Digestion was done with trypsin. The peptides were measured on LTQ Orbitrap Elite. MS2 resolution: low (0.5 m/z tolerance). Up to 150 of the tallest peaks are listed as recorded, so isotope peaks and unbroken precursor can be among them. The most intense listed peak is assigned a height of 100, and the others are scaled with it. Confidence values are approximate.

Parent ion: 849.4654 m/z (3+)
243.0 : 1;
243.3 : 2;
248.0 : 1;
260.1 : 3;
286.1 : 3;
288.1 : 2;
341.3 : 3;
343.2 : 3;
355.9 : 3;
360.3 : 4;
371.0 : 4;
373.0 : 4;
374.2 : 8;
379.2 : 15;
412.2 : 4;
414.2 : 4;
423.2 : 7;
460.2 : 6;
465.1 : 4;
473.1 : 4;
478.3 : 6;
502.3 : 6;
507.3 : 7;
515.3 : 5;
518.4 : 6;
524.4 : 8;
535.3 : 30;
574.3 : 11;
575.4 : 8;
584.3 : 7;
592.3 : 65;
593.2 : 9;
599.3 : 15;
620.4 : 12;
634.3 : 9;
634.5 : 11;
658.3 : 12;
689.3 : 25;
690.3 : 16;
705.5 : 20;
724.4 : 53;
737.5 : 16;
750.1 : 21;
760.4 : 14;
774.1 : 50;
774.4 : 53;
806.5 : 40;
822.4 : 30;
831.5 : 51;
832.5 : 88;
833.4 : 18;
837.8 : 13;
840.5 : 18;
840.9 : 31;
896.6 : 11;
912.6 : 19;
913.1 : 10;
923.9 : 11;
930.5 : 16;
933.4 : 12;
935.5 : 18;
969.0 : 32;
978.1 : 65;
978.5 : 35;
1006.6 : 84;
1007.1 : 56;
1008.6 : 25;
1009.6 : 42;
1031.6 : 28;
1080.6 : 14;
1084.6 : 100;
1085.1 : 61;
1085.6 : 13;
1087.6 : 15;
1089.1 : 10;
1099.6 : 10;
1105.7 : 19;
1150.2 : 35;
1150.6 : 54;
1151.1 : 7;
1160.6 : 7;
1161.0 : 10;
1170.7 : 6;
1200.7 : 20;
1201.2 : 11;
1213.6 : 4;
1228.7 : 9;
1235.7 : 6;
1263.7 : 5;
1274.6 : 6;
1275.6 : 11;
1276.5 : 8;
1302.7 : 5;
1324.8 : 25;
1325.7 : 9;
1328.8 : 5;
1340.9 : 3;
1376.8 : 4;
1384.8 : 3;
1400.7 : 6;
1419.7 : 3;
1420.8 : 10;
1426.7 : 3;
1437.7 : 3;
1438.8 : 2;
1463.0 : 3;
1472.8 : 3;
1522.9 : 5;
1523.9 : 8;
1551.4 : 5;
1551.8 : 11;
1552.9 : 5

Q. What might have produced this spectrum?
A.
1. KDVLLM[+15.9949]DVTPLSLGIETLGGVMTK: 99%

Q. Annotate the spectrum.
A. y2 248.0; b3 343.2; y3 379.2; y4-H2O 460.2; y4 478.3; y5-NH3 518.4; y5 535.3; y6-H2O 574.3; y6 592.3; y6+i 593.2; y7 705.5; b14(2+) 750.1; y8 806.5; b7 831.5; b17-H2O(2+) or b8-H2O 912.6; b8 930.5; y9 935.5; b18-H2O(2+) 969.0; b18(2+) 978.1; b19(2+) 1006.6; b9 1031.6; b21(2+) 1084.6; y11-H2O 1087.6; y11 1105.7; b22(2+) 1150.2; b12 1328.8